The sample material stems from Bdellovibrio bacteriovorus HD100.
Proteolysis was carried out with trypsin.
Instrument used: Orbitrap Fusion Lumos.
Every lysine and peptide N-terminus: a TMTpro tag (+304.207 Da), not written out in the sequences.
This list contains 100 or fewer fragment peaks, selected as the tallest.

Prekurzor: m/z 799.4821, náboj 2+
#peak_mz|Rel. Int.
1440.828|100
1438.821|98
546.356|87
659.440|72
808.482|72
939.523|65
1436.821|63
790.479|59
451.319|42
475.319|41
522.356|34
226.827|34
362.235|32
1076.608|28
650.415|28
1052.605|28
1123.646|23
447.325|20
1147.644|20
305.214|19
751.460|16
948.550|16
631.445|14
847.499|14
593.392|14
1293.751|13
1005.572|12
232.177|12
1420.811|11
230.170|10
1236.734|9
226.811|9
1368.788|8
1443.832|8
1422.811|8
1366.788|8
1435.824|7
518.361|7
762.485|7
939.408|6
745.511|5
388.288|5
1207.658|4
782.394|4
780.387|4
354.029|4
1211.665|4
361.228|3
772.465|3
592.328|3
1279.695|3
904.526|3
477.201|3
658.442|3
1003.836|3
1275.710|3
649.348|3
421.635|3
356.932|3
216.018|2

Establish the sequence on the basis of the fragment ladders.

From precursor m/z 799.4821 and charge 2+, the neutral mass comes to 1596.950 Da.

y series, reading in from the C-terminus, initial value water plus a proton (19.018):
y1 451.319: +432.301 = K(+304.21)
y2 522.356: +71.037 = A
y3 593.392: +71.036 = A
y4 650.415: +57.023 = G
y5 751.460: +101.045 = T
y6 808.482: +57.022 = G
y7 939.523: +131.041 = M
y8 1052.605: +113.082 = L/I
y9 1123.646: +71.041 = A
y10 1236.734: +113.088 = L/I
MH+ exceeds the last y ion by 361.22, corresponding to G with the terminal +304.21

b series read N-terminus first; origin at a proton (1.007):
b1 362.235: +361.228 = G with the terminal +304.21
b2 475.319: +113.084 = L/I
b3 546.356: +71.037 = A
b4 659.440: +113.084 = L/I
b5 790.479: +131.039 = M
b6 847.499: +57.020 = G
b7 948.550: +101.051 = T
b8 1005.572: +57.022 = G
b9 1076.608: +71.036 = A
b10 1147.644: +71.036 = A
Interval from the last b ion to the full peptide (MH+ less H2O): 432.30 = K(+304.21)

Peptide matched to the spectrum: GIAIMGTGAAK, computed mass 1596.952 Da. Caveat: nothing in these steps tells L from I.

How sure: high
Annotated peaks:
546.356  b3
659.440  b4
808.482  y6
939.523  y7
790.479  b5
451.319  y1
475.319  b2
522.356  y2
362.235  b1
1076.608  b9
650.415  y4
1052.605  y8
1123.646  y9
447.325  a2
1147.644  b10
305.214  cleaved tag
751.460  y5
948.550  b7
631.445  a4
847.499  b6
593.392  y3
1005.572  b8
1236.734  y10
518.361  a3
762.485  a5
772.465  b5-H2O